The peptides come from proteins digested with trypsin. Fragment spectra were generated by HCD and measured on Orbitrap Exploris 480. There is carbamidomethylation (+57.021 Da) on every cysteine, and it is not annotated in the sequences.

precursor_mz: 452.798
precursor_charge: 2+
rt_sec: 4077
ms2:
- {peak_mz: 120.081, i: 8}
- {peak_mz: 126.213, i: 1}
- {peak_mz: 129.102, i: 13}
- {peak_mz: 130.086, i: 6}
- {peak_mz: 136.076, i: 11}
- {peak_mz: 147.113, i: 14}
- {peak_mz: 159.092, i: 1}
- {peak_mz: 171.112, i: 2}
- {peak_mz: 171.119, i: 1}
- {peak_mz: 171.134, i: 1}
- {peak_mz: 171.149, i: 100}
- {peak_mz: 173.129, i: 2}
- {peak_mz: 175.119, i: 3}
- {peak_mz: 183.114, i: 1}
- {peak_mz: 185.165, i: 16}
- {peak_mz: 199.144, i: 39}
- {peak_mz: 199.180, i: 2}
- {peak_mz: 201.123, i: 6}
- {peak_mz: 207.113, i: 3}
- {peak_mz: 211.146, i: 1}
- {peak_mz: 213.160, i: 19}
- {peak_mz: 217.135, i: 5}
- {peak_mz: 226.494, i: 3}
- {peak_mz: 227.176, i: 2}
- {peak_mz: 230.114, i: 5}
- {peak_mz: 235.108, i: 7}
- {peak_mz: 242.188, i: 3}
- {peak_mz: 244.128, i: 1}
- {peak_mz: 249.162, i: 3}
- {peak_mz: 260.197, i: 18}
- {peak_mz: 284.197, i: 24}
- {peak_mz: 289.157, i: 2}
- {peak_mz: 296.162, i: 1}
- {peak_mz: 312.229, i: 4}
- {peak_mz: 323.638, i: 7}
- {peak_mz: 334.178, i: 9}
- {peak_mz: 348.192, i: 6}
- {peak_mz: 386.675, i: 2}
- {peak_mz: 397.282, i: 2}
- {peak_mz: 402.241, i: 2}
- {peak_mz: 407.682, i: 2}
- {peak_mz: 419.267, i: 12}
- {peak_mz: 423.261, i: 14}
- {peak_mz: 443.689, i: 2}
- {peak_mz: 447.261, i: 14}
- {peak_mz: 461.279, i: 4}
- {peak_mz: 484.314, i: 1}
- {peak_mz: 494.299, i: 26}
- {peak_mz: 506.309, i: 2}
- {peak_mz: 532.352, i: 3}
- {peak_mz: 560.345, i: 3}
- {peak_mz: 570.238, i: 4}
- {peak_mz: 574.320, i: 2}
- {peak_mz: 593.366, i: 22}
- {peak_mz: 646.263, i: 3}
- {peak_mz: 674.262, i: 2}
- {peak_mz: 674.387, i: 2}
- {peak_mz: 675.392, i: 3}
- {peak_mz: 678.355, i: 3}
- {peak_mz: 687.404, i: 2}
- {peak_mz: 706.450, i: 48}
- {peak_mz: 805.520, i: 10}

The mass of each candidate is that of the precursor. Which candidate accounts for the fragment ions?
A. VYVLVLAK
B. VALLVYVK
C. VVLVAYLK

C, which is VVLVAYLK. Per candidate, the matched b and y ions number 2 for A, 5 for B and 9 for C.

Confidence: 0.99
Peak identities: a2 171.149, y6 706.450, b2 199.144, y4 494.299, LVA internal 284.197, y5 593.366, VL internal 213.160, y2 260.197, VL-CO internal 185.165, y1 147.113, y3 423.261, LVAY internal 447.261, y1-H2O 129.102, imm(Y) 136.076, y7 805.520, VAY internal 334.178, AY internal 235.108, AYL internal 348.192, y1-NH3 130.086, b3 312.229, AY-CO internal 207.113, y2-H2O 242.188, VA internal 171.112